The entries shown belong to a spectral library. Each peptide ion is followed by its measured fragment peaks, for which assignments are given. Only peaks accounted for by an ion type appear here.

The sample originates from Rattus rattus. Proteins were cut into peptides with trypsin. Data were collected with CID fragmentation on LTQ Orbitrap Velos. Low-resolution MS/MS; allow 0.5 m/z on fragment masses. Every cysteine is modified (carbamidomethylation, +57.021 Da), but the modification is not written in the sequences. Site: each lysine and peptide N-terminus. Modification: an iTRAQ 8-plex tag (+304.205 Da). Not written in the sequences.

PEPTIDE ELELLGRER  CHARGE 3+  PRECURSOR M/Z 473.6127
158.1 | 4 "y1-17"; 175.1 | 37 "y1";
259.2 | 5 "y4^2"; 304.2 | 13 "y2";
315.7 | 13 "y5^2"; 372.5 | 91 "y6^2";
406.3 | 8 "a1"; 434.3 | 100 "b1";
435.3 | 10 "b1 isotope"; 436.8 | 8 "y7^2";
493.4 | 59 "y8^2"; 517.3 | 22 "y4";
519.3 | 5 "a2"; 547.3 | 37 "b2";
548.5 | 18 "b2 isotope"; 558.1 | 42 "b7^2";
630.4 | 32 "y5"; 648.4 | 8 "a3";
676.4 | 96 "b3"; 677.4 | 19 "b3 isotope";
726.5 | 18 "y6-17"; 727.5 | 7 "y6-17 isotope";
789.6 | 25 "b4"; 790.5 | 7 "b4 isotope"
ID confidence: very high, 99%

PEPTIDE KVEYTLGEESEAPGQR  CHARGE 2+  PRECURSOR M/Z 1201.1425
440.3 | 16 "y4-17"; 457.3 | 37 "y4";
458.3 | 9 "y4 isotope"; 528.2 | 66 "y5";
529.3 | 12 "y5 isotope"; 657.4 | 8 "y6";
709.6 | 7 "a1"; 737.5 | 89 "b1";
738.6 | 17 "b1 isotope"; 744.5 | 45 "y7";
745.5 | 18 "y7 isotope"; 808.6 | 14 "a2";
836.7 | 30 "b2"; 837.6 | 15 "b2 isotope";
873.6 | 31 "y8"; 874.6 | 15 "y8 isotope";
937.7 | 10 "a3 or b11^2"; 965.6 | 58 "b3";
966.7 | 16 "b3 isotope"; 1002.5 | 6 "y9";
1059.5 | 71 "y10"; 1060.5 | 31 "y10 isotope";
1100.8 | 8 "a4"; 1128.7 | 28 "b4";
1129.7 | 11 "b4 isotope"; 1172.5 | 26 "y11";
1173.6 | 18 "y11 isotope"; 1211.8 | 17 "b5-18";
1273.5 | 43 "y12"; 1274.6 | 25 "y12 isotope";
1324.8 | 6 "b6-18"; 1342.8 | 30 "b6";
1399.8 | 9 "b7"; 1436.6 | 60 "y13";
1437.7 | 56 "y13 isotope"; 1528.8 | 29 "b8";
1529.8 | 23 "b8 isotope"; 1565.7 | 58 "y14";
1566.6 | 53 "y14 isotope"; 1646.8 | 15 "y15-18";
1647.7 | 13 "y15-18 isotope"; 1657.9 | 31 "b9";
1658.8 | 26 "b9 isotope"; 1664.8 | 100 "y15";
1665.7 | 93 "y15 isotope"; 1727.9 | 16 "b10-17";
1745.0 | 10 "b10"; 1746.0 | 6 "b10 isotope";
1874.0 | 34 "b11"; 1875.0 | 31 "b11 isotope"
ID confidence: very high, 99%

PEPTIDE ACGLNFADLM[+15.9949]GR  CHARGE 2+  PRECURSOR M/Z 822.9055
376.3 | 37 "b1"; 492.3 | 40 "y4";
706.5 | 19 "b4"; 707.3 | 6 "b4 isotope";
921.5 | 23 "y8-18"; 967.5 | 14 "b6";
1038.7 | 16 "b7"; 1109.6 | 18 "y10";
1153.6 | 100 "b8"; 1154.5 | 17 "b8 isotope";
1266.6 | 11 "b9"; 1269.6 | 25 "y11";
1270.6 | 9 "y11 isotope"
ID confidence: very high, 99%